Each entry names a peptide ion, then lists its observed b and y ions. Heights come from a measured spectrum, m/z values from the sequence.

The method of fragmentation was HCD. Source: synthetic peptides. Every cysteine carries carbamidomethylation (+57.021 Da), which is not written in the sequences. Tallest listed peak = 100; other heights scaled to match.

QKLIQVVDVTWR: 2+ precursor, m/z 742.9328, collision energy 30
175.119 13 y1
257.161 10 b2
361.198 3 y2
370.245 45 b3
462.246 14 y3
483.329 13 b4
561.314 32 y4
611.388 2 b5
676.341 26 y5
678.904 14 y11 2+
775.410 52 y6
874.478 59 y7
1002.537 100 y8
1115.621 78 y9
1228.705 75 y10

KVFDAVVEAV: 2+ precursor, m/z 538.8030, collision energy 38
118.086 92 y1
189.123 65 y2
228.171 5 b2
375.239 7 b3
490.266 18 b4
561.303 38 b5
660.372 100 b6
759.440 44 b7
888.483 16 b8
959.520 3 b9

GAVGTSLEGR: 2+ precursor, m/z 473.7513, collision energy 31
129.066 6 b2
175.119 2 y1
228.134 8 b3
232.140 12 y2
285.156 3 b4
331.677 2 y6 2+
361.183 9 y3
386.203 1 b5
409.722 1 y8 2+
474.267 14 y4
561.299 27 y5
662.347 24 y6
719.368 100 y7
818.437 11 y8

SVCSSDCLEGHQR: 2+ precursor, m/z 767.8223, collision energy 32
175.119 26 y1
187.108 25 b2
303.178 24 y2
347.138 23 b3
497.258 51 y4
626.300 28 y5
674.772 100 y11 2+
724.306 22 y12 2+
899.415 67 y7
1014.442 24 y8
1101.474 31 y9
1188.506 85 y10
1348.537 79 y11

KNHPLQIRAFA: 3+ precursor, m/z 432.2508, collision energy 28
190.606 2 b3 2+
237.123 6 y2
239.132 2 b4 2+
243.145 3 b2
289.176 1 y5 2+
295.674 17 b5 2+
353.206 3 y6 2+
359.703 8 b6 2+
380.204 43 b3
409.748 1 y7 2+
416.245 1 b7 2+
458.274 55 y8 2+
464.262 13 y4
477.257 8 b4
494.296 2 b8 2+
526.804 2 y9 2+
529.815 4 b9 2+
577.346 46 y5
583.825 22 y10 2+
590.341 5 b5
603.349 8 b10 2+
705.404 100 y6
718.399 1 b6
818.488 15 y7
915.541 14 y8

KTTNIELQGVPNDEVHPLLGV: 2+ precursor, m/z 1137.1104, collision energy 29
288.192 10 y3
498.329 67 y5
558.325 16 b5
635.388 23 y6
687.367 14 b6
800.451 29 b7
888.450 28 b16 2+
928.510 28 b8
985.531 10 b9
993.518 26 b18 2+
1050.060 42 b19 2+
1078.571 10 b20 2+
1084.600 83 b10
1092.568 26 y10
1189.621 100 y11
1345.711 26 y13